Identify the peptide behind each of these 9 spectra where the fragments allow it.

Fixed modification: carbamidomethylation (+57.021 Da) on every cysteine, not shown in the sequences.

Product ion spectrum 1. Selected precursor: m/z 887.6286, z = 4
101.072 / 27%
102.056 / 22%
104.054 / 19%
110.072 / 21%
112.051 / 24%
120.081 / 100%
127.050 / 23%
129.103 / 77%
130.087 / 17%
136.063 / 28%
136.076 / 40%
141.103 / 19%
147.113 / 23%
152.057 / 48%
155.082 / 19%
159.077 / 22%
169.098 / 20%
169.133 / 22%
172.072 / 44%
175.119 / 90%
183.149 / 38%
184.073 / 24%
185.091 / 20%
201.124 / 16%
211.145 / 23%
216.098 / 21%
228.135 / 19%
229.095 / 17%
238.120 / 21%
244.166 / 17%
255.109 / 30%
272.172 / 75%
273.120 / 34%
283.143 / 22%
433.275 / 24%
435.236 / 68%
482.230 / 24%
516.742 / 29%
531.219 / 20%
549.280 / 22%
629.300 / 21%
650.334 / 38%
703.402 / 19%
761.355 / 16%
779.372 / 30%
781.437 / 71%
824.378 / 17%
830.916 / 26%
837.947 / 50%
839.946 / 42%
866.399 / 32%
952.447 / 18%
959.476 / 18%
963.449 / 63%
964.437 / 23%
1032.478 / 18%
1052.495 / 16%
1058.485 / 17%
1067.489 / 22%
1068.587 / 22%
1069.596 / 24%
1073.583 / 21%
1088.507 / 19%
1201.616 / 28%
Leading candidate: GNSGDFGMSALNLGNNQSEQGNGPAS(ph)PSETNPYR
Conf.: fairly high
Alternatives: n/a
Peaks accounted for: 120.081 immonium F, 175.119 y1, 435.236 y3, 963.449 y8, 172.072 b2, 136.076 immonium Y, 650.334 y5, 866.399 y7, 779.372 y6, 516.742 y9-H3PO4²⁺, 101.072 immonium Q, 482.230 y8²⁺, 102.056 immonium E, 549.280 y4, 629.300 y12-H3PO4²⁺, 104.054 immonium M, 1032.478 y9-H3PO4, 229.095 int(GNG), 761.355 y6-H2O

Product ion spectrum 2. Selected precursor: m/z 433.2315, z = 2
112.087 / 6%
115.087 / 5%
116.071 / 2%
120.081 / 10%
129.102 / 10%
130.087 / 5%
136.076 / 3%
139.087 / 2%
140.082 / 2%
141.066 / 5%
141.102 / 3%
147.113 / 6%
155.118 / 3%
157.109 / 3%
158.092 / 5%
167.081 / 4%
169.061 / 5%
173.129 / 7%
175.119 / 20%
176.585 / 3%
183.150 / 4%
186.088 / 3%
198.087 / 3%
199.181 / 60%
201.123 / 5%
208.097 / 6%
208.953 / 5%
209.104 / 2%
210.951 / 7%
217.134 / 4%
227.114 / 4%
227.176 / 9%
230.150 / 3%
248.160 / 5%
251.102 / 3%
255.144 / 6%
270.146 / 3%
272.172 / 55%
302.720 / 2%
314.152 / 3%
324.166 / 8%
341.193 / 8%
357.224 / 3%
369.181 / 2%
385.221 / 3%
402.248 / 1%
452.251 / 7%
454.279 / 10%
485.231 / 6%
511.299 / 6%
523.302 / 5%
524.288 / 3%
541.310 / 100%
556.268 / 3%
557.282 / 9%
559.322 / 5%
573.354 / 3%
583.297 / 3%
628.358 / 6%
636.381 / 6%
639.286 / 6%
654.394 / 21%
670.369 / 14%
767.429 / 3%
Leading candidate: LLSLS(ph)PR
Conf.: high
Alternatives: n/a
Peaks accounted for: 541.310 y5-H3PO4, 199.181 a2, 272.172 y2, 654.394 y6-H3PO4, 175.119 y1, 454.279 y4-H3PO4, 227.176 b2, 341.193 y3-H3PO4, 173.129 int(LS-CO), 112.087 immonium R-NH3, 639.286 y5, 255.144 y2-NH3, 158.092 y1-NH3, 201.123 int(LS), 157.109 y1-H2O

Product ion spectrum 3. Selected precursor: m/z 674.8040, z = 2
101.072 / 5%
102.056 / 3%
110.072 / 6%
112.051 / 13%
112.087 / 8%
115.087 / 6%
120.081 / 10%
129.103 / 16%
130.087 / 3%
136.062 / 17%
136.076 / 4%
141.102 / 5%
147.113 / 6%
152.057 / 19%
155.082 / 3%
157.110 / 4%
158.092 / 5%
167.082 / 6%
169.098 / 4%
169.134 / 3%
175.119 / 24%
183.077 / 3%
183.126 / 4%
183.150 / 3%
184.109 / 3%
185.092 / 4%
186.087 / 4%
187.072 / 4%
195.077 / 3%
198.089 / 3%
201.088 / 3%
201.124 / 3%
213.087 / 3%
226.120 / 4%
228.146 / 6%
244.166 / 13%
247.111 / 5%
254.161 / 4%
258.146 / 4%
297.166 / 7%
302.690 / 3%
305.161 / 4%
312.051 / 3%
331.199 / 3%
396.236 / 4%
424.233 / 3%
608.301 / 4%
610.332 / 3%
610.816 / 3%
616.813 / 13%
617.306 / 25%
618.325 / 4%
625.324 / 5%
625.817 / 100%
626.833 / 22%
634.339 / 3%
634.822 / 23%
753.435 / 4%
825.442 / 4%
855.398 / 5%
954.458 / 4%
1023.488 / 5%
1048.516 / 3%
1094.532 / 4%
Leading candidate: RAS(ph)VTSNGSSFR
Conf.: fairly high
Alternatives: n/a
Peaks accounted for: 625.817 precursor-H3PO4²⁺, 175.119 y1, 120.081 immonium F, 112.087 immonium R-NH3, 297.166 b3-H3PO4, 228.146 b2, 158.092 y1-NH3, 855.398 y8, 1023.488 y10-H3PO4, 157.110 y1-H2O, 954.458 y9, 1094.532 y11-H3PO4, 305.161 y2-NH3, 396.236 b4-H3PO4

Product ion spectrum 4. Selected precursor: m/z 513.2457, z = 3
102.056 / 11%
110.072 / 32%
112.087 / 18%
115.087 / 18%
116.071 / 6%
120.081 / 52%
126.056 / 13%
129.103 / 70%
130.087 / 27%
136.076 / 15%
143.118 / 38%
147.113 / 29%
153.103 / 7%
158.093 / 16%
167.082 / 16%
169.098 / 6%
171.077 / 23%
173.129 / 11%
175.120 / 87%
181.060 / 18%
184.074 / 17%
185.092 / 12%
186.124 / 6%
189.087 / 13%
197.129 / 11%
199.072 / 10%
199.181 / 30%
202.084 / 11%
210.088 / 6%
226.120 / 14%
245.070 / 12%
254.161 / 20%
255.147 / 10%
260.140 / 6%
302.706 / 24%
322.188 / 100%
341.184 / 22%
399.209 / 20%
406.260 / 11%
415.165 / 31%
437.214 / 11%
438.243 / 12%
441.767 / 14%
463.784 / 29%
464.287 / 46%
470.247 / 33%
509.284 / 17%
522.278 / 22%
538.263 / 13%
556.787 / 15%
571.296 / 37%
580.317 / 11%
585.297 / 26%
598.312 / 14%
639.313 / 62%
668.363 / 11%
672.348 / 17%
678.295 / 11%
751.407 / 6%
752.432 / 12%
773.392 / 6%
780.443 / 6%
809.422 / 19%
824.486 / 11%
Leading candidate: RPT(ph)TAASTTTASHR
Conf.: low
Alternatives: RPTT(ph)AASTTTASHR [low]
Same sequence; the site is what is uncertain.
Peaks accounted for (best match): 175.120 y1, 571.296 y5, 470.247 y4, 110.072 immonium H, 254.161 b2, 399.209 y3, 112.087 immonium R-NH3, 509.284 b5-H3PO4, 672.348 y6, 158.093 y1-NH3, 438.243 b4-H3PO4, 678.295 b6, 580.317 b6-H3PO4, 255.147 b5-H3PO4²⁺, 773.392 y7

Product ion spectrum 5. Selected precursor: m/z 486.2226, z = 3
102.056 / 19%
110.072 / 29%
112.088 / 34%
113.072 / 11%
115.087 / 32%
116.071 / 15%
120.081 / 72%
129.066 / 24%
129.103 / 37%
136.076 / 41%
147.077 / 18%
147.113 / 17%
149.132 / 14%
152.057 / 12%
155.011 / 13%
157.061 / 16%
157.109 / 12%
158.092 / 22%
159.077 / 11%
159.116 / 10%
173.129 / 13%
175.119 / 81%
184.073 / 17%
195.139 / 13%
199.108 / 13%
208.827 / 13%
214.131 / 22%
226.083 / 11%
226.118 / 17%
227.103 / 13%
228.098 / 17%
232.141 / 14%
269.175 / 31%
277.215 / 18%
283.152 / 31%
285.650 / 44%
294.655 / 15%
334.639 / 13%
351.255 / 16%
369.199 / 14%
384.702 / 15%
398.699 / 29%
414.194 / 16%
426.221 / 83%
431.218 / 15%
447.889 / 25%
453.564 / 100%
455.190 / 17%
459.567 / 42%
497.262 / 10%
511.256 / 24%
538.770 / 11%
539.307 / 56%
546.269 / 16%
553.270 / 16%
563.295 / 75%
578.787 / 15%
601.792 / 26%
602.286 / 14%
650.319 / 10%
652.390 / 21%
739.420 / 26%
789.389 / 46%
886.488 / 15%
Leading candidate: SS(ph)SSAAFSLLGHGR
Conf.: low
Alternatives: S(ph)SSSAAFSLLGHGR [very low]; SSSS(ph)AAFSLLGHGR [very low]; SSS(ph)SAAFSLLGHGR [very low]
Same sequence; the site is what is uncertain.
Peaks accounted for (best match): 453.564 precursor-H3PO4³⁺, 426.221 y4, 175.119 y1, 120.081 immonium F, 539.307 y5, 112.088 immonium R-NH3, 110.072 immonium H, 739.420 y7, 158.092 y1-NH3, 214.131 y2-H2O, 652.390 y6, 157.061 b2-H3PO4, 886.488 y8, 232.141 y2, 369.199 y3, 157.109 y1-H2O

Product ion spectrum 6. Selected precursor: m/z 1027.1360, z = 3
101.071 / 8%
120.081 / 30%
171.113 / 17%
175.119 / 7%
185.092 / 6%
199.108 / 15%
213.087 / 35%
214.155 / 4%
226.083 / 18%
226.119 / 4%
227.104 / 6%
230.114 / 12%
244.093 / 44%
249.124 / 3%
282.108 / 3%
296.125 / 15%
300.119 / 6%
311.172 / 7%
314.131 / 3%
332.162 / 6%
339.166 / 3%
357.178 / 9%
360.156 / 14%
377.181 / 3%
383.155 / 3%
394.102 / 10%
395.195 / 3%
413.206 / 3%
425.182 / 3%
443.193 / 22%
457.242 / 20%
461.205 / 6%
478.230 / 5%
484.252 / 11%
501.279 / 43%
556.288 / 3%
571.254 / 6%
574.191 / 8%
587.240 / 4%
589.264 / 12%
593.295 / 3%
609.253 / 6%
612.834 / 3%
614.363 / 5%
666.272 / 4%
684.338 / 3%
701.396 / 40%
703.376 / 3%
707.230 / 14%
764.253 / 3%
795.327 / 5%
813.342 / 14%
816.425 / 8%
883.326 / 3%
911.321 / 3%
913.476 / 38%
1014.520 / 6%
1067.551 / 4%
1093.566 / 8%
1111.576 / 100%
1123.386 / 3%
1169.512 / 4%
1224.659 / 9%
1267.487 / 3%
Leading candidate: ENIPES(ph)PTDGFPDFTQLPTPDSLPQTR
Conf.: fairly high
Alternatives: n/a
Peaks accounted for: 1111.576 y10, 244.093 b2, 501.279 y4, 701.396 y6, 913.476 y8, 213.087 int(PD), 120.081 immonium F, 457.242 y8²⁺, 226.083 b2-H2O, 171.113 int(PT-CO), 199.108 int(PT), 707.230 int(PES(ph)PTD), 360.156 int(FPD), 230.114 int(TQ), 589.264 int(PDFTQ), 484.252 y4-NH3, 394.102 int(PES(ph)), 357.178 b3, 1224.659 y11, 1093.566 y10-H2O, 101.071 immonium Q, 816.425 y7, 175.119 y1, 185.092 int(PD-CO), 461.205 int(PDFT), 300.119 int(PDS), 227.104 int(PE), 1014.520 y9, 614.363 y5, 226.119 int(PQ), 1169.512 b11-H3PO4, 282.108 int(PDS-H2O), 339.166 b3-H2O, 612.834 y11²⁺, 377.181 int(FTQ), 249.124 int(FT), 413.206 int(PDSL), 556.288 y10²⁺, 1267.487 b11

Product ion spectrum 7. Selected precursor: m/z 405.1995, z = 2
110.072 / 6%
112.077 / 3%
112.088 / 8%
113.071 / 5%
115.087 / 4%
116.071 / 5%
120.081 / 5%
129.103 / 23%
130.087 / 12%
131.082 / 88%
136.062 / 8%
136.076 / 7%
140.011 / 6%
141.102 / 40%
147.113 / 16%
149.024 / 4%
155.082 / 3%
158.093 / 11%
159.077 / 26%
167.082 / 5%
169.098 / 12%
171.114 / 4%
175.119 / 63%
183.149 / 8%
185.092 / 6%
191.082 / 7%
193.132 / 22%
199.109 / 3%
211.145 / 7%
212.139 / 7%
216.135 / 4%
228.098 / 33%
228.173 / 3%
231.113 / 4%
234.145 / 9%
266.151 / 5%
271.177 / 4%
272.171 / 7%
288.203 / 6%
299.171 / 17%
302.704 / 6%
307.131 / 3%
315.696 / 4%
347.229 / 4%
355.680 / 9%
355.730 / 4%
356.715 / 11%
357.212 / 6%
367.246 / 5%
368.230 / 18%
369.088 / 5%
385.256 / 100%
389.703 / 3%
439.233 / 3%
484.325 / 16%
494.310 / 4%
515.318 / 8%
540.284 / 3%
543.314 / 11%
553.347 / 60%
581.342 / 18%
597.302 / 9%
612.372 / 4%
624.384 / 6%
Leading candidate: SAS(ph)VPLR
Conf.: high
Alternatives: n/a
Peaks accounted for: 385.256 y3, 131.082 a2, 175.119 y1, 553.347 y5-H3PO4, 228.098 b3-H3PO4, 159.077 b2, 368.230 y3-NH3, 484.325 y4, 158.093 y1-NH3, 112.088 immonium R-NH3, 183.149 int(PL-CO), 211.145 int(PL), 624.384 y6-H3PO4, 288.203 y2, 367.246 y3-H2O, 271.177 y2-NH3

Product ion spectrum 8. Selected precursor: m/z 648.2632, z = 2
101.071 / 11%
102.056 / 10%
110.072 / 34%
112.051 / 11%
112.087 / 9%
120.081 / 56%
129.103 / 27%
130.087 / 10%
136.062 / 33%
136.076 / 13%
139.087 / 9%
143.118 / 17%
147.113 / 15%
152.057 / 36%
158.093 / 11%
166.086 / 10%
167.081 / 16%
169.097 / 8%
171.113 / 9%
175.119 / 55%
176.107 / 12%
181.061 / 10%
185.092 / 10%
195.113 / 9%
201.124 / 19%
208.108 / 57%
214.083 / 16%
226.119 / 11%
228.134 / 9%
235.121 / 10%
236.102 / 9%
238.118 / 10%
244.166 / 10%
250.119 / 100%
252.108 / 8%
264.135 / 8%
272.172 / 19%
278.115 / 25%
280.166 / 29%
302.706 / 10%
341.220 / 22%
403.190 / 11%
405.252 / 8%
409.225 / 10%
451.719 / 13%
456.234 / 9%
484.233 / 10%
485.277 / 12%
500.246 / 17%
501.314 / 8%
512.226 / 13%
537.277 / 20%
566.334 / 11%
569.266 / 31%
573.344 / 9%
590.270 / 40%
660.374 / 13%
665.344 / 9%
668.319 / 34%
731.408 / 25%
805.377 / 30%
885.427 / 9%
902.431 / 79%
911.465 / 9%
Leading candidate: (ac)-SS(ph)PPHMQSFR
Conf.: medium
Alternatives: (ac)-S(ph)SPPHMQSFR [very low]
Same sequence; the site is what is uncertain.
Peaks accounted for (best match): 902.431 y7, 120.081 immonium F, 175.119 y1, 668.319 y5, 110.072 immonium H, 805.377 y6, 537.277 y4, 500.246 y8²⁺, 451.719 y7²⁺, 512.226 b9-H3PO4²⁺, 403.190 y6²⁺, 158.093 y1-NH3, 101.071 immonium Q, 102.056 a1, 112.087 immonium R-NH3

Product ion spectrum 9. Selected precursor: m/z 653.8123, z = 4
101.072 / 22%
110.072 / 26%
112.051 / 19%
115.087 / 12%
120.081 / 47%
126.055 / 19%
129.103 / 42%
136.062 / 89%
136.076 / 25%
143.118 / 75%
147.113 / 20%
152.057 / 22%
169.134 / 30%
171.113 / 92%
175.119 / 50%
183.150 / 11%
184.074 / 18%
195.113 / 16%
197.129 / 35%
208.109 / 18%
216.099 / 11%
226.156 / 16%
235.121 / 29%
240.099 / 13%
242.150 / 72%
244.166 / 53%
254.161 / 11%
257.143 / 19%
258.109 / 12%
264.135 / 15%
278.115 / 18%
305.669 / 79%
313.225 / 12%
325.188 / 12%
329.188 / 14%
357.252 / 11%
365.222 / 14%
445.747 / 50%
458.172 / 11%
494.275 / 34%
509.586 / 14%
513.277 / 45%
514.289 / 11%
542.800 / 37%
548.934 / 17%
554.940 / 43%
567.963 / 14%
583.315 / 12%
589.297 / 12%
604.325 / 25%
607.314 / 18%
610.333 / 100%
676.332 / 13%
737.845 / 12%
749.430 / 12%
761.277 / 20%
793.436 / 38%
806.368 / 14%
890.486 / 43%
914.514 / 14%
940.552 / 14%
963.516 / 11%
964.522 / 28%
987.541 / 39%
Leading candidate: HPPQT(ph)PSGPSRPDTSSPPVPPSGPR
Conf.: medium
Alternatives: HPPQTPS(ph)GPSRPDTSSPPVPPSGPR [very low]
Same sequence; the site is what is uncertain.
Peaks accounted for (best match): 610.333 y6, 305.669 y6²⁺, 175.119 y1, 513.277 y5, 235.121 b2, 110.072 immonium H, 101.072 immonium Q, 257.143 y5²⁺, 806.368 b16-H3PO4²⁺, 329.188 y3, 254.161 y2-H2O

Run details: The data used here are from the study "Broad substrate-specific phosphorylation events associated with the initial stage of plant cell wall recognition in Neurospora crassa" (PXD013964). The sample analysed here came from Neurospora crassa. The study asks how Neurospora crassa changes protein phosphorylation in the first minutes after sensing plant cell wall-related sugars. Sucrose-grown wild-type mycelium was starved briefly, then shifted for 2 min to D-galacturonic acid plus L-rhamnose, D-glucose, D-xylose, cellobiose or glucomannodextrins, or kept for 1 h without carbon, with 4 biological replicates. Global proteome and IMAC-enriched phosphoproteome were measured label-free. Peptides were produced with trypsin as the protease. Mass spectrometer used: Q Exactive.